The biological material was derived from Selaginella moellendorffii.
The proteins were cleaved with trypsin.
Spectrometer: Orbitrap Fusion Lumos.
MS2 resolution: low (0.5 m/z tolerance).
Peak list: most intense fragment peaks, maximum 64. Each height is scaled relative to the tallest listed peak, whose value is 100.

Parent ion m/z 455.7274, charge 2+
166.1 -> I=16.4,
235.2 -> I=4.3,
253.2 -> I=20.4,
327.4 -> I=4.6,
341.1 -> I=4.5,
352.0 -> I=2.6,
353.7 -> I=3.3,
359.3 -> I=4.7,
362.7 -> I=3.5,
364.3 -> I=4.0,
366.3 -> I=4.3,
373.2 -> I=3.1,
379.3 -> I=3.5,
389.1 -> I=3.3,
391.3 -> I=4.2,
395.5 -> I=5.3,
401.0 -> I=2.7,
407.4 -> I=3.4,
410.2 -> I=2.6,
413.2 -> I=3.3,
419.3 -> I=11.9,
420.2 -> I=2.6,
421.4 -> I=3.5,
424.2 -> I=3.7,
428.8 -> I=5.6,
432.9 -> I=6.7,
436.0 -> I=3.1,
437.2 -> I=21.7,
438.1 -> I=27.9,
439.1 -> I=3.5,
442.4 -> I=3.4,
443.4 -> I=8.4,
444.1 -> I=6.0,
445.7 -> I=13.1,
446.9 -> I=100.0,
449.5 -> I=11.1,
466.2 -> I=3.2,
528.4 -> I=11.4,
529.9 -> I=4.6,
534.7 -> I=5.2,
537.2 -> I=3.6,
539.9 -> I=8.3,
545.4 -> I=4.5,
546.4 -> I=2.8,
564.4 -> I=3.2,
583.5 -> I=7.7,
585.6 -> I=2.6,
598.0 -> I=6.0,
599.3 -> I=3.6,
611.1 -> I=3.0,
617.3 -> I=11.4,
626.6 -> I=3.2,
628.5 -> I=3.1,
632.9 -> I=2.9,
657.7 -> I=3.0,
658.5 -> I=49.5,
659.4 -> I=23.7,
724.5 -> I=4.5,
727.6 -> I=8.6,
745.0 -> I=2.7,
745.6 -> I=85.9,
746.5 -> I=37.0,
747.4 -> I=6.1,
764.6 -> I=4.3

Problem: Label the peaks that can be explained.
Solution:
mz,ion
166.1,y1 +F
253.2,y2 +S
366.3,y3 +L
545.4,b4
658.5,b5 +L
745.6,b6 +S
727.6,b6-18
446.9,precursor-18^2
659.4,b5 M+1
746.5,b6 M+1

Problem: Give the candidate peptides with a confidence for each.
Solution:
1. HPYFLSF (85%)
2. another sequence or form (15%)

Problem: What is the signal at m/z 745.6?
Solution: The ion at m/z 745.6 is b6, corresponding to the first 6 residues (HPYFLS), charge 1+.

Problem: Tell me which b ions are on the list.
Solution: b4, b5 and b6.